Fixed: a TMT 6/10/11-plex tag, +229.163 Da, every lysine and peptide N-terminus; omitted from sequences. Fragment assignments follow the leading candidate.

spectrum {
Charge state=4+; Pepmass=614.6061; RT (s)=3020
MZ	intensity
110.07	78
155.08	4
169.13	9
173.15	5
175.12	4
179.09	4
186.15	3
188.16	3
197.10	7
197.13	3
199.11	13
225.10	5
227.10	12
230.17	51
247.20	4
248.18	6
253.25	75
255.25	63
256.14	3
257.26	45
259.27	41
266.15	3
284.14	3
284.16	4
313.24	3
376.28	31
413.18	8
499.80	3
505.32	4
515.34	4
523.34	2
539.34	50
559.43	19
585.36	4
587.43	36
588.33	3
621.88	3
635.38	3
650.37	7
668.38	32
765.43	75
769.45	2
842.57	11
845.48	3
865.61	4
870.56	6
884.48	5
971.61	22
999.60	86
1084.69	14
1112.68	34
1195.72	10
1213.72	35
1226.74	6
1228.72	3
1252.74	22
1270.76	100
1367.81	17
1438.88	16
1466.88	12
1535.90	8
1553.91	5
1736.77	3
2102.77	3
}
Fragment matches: 376.28 y_1+ +K, 539.34 y_2+ +Y, 668.38 y_3+ +E, 765.43 y_4+ +P, 587.43 b_1+ +K, 870.56 b_3+ +PW, 999.60 b_4+ +E, 1112.68 b_5+ +I, 1270.76 b_7+ +TG, 1367.81 b_8+ +P, 1466.88 b_9+ +V, 1553.91 b_10+ +S, 650.37 y_3-H2O+, 884.48 y_5-H2O+, 1195.72 b_6-H2O+, 1252.74 b_7-H2O+, 1535.90 b_10-H2O+, 559.43 a_1+, 842.57 a_3+, 971.61 a_4+, 1084.69 a_5+, 1438.88 a_9+, 155.08 int. GP, 169.13 int. PV-CO, 197.10 int. SH-CO, 197.13 int. PV, 199.11 int. PE-CO, 225.10 int. SH, 227.10 int. PE, 256.14 int. PW-CO, 266.15 int. PVS-H2O, 284.14 int. PW, 284.16 int. PVS, 413.18 int. PWE, 110.07 imm. H, 230.17 cleaved tag
Proposed sequence: KPWEITGPVSHPEYK, probability 99%
Chemical formula: C107[13C]12H182N23[15N]3O29 | Calculated mass: 2454.3880 Da | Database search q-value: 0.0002 | Protein match: Uncharacterized protein (KIW84_041558, A0A9D4XBU1) | Protein positions: 18-32 | Organism: Pisum sativum

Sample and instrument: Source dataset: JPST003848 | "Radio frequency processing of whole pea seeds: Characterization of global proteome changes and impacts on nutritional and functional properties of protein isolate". Sampled organism(s): Lathyrus oleraceus subsp. oleraceus. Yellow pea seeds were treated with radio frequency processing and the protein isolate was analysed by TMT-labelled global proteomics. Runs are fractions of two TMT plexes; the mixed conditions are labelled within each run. Recorded for this sample: material: seed protein isolate. Proteolysis: trypsin. Instrument for these spectra: Q Exactive.